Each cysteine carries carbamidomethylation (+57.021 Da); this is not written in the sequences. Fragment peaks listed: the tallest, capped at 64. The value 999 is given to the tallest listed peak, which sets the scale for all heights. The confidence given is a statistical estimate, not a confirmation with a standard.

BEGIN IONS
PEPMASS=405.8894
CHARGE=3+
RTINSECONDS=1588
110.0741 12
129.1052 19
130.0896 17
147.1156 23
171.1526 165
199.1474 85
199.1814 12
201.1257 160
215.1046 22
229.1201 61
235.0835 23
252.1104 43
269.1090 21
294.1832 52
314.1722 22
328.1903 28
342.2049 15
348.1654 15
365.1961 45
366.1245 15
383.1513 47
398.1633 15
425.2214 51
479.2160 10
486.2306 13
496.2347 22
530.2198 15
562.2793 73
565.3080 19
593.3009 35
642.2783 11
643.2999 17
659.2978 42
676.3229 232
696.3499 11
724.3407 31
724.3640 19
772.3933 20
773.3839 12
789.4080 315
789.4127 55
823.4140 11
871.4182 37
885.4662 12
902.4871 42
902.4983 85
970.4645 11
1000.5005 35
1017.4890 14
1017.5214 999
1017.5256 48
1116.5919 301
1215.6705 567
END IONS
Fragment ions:
- 1017.5214: y8
- 789.4080: y6
- 1116.5919: y9
- 676.3229: y5
- 171.1526: a2
- 201.1257: int DL-CO
- 199.1474: b2
- 562.2793: y4
- 229.1201: int DL
- 294.1832: y2
- 425.2214: y3
- 383.1513: int NHM
- 365.1961: int INH
- 252.1104: int NH
- 902.4871: y7
- 659.2978: y5-NH3
- 1000.5005: y8-NH3
- 328.1903: int VDL
- 147.1156: y1
- 314.1722: b3
- 496.2347: int INHM
- 215.1046: int VD
- 269.1090: int HM
- 772.3933: y6-NH3
- 530.2198: int NHMF
- 342.2049: int DLI
- 110.0741: immonium H
- 885.4662: y7-NH3
Likeliest peptide: VVDLINHMFK (0.99)
Modifications: none
Monoisotopic mass: 1214.6482 Da
Bond coverage: 9 of 9
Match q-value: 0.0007

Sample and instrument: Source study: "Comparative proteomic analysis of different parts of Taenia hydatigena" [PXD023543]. Derived from Taenia hydatigena. Peptides were generated by digestion with trypsin. Instrument used: TripleTOF 5600.